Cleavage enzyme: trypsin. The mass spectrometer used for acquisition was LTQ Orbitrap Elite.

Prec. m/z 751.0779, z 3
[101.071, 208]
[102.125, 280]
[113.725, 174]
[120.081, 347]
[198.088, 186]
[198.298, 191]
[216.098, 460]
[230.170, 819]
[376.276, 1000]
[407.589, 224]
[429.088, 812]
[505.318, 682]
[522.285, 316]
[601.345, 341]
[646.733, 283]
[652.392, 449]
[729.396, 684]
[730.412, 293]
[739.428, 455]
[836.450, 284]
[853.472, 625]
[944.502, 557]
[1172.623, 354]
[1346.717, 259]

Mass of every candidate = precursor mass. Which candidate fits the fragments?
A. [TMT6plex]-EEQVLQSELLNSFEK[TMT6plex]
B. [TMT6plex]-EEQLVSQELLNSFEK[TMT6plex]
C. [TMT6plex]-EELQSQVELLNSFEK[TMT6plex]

The answer is [TMT6plex]-EELQSQVELLNSFEK[TMT6plex], option C. Matched b and y ions stand at 5 for A, 6 for B and 8 for C.

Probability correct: 99%
Peak identities:
  101.071 imm(Q)
  120.081 imm(F)
  198.088 internal-QS-H2O
  216.098 internal-QS
  376.276 y1
  505.318 y2
  601.345 b3
  652.392 y3
  729.396 b4
  739.428 y4
  836.450 y5-NH3
  853.472 y5
  944.502 b6
  1172.623 b8